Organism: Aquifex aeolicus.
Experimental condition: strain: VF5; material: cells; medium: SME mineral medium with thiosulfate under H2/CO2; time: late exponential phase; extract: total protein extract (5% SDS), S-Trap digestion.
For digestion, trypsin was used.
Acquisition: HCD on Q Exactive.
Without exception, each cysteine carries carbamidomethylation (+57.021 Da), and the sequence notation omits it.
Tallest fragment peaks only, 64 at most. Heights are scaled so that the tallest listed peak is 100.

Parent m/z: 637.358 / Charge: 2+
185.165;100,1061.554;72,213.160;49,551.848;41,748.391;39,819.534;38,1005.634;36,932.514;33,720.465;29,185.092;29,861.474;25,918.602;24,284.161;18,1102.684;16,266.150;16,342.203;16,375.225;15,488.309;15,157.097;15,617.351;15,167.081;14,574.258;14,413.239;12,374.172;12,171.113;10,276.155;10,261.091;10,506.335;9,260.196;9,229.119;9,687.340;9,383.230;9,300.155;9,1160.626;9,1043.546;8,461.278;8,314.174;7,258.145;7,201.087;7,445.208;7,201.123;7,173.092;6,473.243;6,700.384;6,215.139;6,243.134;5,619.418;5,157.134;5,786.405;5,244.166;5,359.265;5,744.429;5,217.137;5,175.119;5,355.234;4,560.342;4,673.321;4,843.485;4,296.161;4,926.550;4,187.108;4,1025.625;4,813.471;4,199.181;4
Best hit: LVEAIMEIVEK [0.99]
Modified residues: none; Calculated monoisotopic mass: 1272.6999 Da; Explained intensity: 55%; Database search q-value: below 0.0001; Protein match: Phosphoribosylformylglycinamidine synthase subunit PurL (purL, O67691); Residues: 242-252; Organism: Aquifex aeolicus; Observed mass: 1272.701 Da
Fragment assignments:
y2+ +EK	276.155
y3+ +V	375.225
y4+ +I	488.309
y5+ +E	617.351
y6+ +M	748.391
y7+ +I	861.474
y8+ +A	932.514
y9+ +E	1061.554
y10+ +V	1160.626
b2+ +LV	213.160
b3+ +E	342.203
b4+ +A	413.239
b7+ +IME	786.405
y2-H2O+	258.145
y9-H2O+	1043.546
a2+	185.165
int(EA-CO)	173.092
int(EA)	201.087
int(VE-CO)	201.123
int(EI-CO)	215.139
int(VE)	229.119
int(EI)	243.134
int(ME)	261.091
int(EAI-H2O)	296.161
int(VEA)	300.155
int(EAI)	314.174
int(IME)	374.172
int(EAIM)	445.208
int(MEIV)	473.243
Apparently also in the isolation window: VAPSVVTIFVIK (2+), giving b2+ 171.113, y2+ 260.196, y3+ 359.265, y4+ 506.335, y5+ 619.418, y6+ 720.465, y7+ 819.534, y8+ 918.602, y9+ 1005.634, y10+ 1102.684